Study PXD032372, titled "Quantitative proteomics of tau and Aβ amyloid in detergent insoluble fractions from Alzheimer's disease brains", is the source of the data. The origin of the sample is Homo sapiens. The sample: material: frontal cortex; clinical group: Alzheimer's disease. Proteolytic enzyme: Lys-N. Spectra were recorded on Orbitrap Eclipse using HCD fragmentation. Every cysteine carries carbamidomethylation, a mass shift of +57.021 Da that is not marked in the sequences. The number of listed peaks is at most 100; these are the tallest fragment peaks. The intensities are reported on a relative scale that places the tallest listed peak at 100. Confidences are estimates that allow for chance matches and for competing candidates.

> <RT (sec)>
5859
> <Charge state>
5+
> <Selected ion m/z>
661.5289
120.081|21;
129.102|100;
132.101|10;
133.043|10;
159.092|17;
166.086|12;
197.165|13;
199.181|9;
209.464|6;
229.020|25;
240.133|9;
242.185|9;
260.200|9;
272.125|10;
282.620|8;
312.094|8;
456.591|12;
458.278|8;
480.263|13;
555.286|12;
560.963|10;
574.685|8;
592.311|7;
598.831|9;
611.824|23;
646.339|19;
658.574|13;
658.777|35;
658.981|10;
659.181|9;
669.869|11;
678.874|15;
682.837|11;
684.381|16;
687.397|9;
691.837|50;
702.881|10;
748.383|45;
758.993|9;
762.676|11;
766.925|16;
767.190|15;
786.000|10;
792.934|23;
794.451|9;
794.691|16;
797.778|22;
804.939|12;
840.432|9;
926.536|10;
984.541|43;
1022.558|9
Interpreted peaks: 166.086: y1 +F, 480.263: y3 +KW, 555.286: b10^2, 611.824: b11^2 +L, 691.837: b12^2 +C, 748.383: b13^2 +L, 804.939: b14^2 +I, 840.432: b15^2 +A, 687.397: b6-18, 682.837: b12-18^2, 272.125: AAE internal, 120.081: imm. F, 133.043: imm. C(cam), 159.092: imm. W
Suggested sequence: KVDKHPDSTTLCLIAAEAGLSEEETQKWF (confidence 90%)
PTMs: only the fixed ones
Formula: C145H227N37O49S
Error: -1.4 ppm
Explained intensity: 30%
Bonds covered: 8 of 28
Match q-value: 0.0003
Source protein: Homeodomain-only protein (HOPX, Q9BPY8)
Residues: 23-51
Taxon: Homo sapiens
Precursor neutral mass: 3302.608 Da
Residues whose order the peaks leave open: K1-T10, A16-Q26, K27-W28